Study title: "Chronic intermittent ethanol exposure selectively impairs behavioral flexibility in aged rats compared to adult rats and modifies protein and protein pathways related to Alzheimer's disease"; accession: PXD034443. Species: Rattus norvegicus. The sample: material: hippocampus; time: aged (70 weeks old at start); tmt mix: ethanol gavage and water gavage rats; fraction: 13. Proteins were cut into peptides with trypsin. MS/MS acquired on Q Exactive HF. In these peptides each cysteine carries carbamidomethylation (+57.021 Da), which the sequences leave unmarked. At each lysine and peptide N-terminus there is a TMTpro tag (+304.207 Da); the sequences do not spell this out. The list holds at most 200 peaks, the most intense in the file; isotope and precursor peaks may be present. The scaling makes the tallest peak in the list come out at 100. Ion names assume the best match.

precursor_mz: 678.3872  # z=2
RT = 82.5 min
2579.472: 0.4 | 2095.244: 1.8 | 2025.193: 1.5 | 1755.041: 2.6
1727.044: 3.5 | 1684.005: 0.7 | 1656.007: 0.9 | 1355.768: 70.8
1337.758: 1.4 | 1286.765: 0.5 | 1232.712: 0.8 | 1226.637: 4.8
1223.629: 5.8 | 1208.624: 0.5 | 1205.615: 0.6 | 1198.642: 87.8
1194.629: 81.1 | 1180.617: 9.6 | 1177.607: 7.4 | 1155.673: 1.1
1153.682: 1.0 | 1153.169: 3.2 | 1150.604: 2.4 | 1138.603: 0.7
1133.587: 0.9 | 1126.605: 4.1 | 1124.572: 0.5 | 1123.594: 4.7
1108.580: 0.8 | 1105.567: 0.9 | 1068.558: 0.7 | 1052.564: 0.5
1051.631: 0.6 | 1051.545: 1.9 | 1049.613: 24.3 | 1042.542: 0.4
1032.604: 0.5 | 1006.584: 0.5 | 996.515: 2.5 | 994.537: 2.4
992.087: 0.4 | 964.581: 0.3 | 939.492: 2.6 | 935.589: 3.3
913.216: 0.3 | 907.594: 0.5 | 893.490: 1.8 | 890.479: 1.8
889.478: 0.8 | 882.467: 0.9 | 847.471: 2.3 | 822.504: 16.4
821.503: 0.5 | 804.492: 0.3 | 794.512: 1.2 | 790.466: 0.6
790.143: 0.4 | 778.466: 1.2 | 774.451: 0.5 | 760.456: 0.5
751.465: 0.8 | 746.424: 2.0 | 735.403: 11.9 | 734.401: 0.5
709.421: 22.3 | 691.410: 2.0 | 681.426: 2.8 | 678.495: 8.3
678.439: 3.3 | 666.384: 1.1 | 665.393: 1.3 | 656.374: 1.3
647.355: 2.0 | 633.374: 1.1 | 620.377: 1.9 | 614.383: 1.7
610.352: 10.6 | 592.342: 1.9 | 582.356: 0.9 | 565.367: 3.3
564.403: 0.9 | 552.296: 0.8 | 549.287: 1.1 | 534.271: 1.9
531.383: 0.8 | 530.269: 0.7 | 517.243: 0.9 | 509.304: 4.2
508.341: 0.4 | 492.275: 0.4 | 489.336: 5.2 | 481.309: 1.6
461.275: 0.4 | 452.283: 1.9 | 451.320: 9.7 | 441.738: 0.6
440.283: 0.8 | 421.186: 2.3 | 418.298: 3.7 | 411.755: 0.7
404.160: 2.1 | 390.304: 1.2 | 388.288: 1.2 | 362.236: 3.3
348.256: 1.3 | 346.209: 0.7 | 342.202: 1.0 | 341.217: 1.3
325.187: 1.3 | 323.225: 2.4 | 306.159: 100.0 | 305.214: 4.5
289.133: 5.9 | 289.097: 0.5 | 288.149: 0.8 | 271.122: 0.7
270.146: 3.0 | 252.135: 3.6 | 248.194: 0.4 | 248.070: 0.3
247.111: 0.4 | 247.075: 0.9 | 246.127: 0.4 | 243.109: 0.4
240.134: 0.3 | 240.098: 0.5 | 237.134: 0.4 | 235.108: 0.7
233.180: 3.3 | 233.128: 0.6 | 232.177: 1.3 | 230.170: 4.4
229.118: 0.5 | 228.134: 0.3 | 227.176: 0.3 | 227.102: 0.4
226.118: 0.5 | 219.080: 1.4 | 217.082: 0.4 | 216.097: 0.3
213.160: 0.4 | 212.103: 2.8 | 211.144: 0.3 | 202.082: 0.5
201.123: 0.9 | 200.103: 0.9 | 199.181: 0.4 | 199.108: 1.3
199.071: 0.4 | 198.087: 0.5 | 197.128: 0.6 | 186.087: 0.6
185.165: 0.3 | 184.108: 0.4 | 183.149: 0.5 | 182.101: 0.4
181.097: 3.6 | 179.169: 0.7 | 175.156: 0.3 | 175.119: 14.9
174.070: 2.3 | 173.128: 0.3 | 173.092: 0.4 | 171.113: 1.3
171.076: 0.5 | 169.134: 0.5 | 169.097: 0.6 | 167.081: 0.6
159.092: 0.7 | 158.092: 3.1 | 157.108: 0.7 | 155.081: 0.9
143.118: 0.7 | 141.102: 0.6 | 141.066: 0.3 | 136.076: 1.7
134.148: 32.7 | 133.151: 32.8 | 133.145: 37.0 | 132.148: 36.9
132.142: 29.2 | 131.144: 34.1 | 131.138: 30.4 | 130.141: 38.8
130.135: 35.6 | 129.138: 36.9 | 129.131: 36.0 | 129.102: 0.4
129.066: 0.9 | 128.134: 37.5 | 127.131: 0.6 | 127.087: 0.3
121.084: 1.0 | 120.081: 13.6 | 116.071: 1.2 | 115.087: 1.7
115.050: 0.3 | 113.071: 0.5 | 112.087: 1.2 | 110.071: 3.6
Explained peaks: 112.087: R-NH3 immonium; 120.081: F immonium; 121.084: F immonium M+1; 127.131: reporter; 128.134: reporter; 129.131: reporter; 129.138: reporter; 130.135: reporter; 130.141: reporter; 131.138: reporter; 131.144: reporter; 132.142: reporter; 132.148: reporter; 133.145: reporter; 133.151: reporter; 134.148: reporter; 157.108: y(1)-H2O; 158.092: y(1)-NH3; 175.119: y(1); 288.149: y(2)-H2O; 289.133: y(2)-NH3; 305.214: whole tag; 306.159: y(2); 342.202: IID internal; 362.236: b(1); 404.160: y(3)-NH3; 421.186: y(3); 461.275: FTVI internal; 481.309: a(2); 509.304: b(2); 517.243: y(4)-NH3; 534.271: y(4); 582.356: a(3); 592.342: b(3)-H2O; 610.352: b(3); 647.355: y(5); 681.426: a(4); 691.410: b(4)-H2O; 709.421: b(4); 746.424: y(6); 794.512: a(5); 804.492: b(5)-H2O; 822.504: b(5); 847.471: y(7); 907.594: a(6); 935.589: b(6); 994.537: y(8); 1032.604: b(7)-H2O; 1355.768: p
Putative peptide: GFTVIIDMR
Estimated probability: 0.99
Close rivals: none
Modified residues: only the fixed ones; Elemental formula: C55[13C]7H103N13[15N]2O16S; Theoretical neutral mass: 1354.7603 Da; Precursor error: -0.4 ppm; Intensity explained: 64%; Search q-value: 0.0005; Protein: Kalirin (Kalrn, P97924); Position in protein: 75-83; Species: Rattus norvegicus